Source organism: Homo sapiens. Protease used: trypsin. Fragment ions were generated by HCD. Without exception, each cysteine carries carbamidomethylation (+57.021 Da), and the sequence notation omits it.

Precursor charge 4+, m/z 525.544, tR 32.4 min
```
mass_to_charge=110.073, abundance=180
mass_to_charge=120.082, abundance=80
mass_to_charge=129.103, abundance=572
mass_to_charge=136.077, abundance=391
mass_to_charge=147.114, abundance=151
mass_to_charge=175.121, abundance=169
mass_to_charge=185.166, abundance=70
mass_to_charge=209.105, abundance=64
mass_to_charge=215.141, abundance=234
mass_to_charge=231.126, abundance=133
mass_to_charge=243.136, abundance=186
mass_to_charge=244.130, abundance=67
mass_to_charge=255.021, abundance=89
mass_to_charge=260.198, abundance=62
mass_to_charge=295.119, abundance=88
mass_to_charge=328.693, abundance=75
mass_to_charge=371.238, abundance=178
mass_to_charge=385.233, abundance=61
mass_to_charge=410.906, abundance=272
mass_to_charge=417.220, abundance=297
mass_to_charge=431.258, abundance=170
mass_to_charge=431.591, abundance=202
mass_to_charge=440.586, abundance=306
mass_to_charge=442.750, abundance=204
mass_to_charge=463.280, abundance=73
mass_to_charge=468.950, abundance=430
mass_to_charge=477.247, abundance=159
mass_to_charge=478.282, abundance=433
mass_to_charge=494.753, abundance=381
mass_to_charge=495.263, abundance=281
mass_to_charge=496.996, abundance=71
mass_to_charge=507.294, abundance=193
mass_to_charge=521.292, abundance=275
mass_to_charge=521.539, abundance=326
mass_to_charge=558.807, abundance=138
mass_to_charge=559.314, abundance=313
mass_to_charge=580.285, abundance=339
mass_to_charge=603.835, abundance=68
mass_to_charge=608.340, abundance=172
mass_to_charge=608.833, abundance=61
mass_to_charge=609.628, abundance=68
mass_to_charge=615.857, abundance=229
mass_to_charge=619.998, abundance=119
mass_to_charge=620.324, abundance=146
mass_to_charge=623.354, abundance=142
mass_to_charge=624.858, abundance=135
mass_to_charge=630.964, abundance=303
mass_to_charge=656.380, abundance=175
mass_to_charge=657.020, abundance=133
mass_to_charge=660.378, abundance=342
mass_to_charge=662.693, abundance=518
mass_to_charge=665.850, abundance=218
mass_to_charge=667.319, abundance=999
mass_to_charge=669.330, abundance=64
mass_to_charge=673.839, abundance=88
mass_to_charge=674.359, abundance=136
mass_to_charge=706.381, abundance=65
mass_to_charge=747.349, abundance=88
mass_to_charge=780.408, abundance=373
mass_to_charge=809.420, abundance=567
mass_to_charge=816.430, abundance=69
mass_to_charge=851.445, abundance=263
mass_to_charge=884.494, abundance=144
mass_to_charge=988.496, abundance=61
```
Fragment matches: 110.07 -> H immonium, 136.08 -> Y immonium, 175.12 -> y1, 209.11 -> internal HA, 215.14 -> internal EL-CO, 243.14 -> internal EL, 328.69 -> b5²⁺, 385.23 -> b6²⁺, 417.22 -> y3, 440.59 -> b11³⁺, 442.75 -> b7²⁺, 478.28 -> b12³⁺, 494.75 -> y8²⁺, 507.29 -> b13³⁺, 521.29 -> precursor-NH3⁴⁺, 521.54 -> precursor-NH3⁴⁺ 13C, 558.81 -> y9²⁺, 580.29 -> y4, 608.34 -> y10²⁺, 615.86 -> b10-H2O²⁺, 620.00 -> y15³⁺, 624.86 -> b10²⁺, 656.38 -> b5, 660.38 -> b11²⁺, 662.69 -> y16³⁺, 665.85 -> y11²⁺, 667.32 -> y5, 780.41 -> y6, 851.45 -> y7, 884.49 -> b7, 988.50 -> y8
ID: IKREELDVKHALSYNQR (prob. 99%)
Elemental formula: C91H151N29O28; Monoisotopic mass: 2098.1283 Da; From protein: Structural maintenance of chromosomes protein 6 (SMC6, Q96SB8); Position in protein: 448-464; Measured neutral mass: 2098.147 Da; Order not shown by the fragments: R3-E5, N15-Q16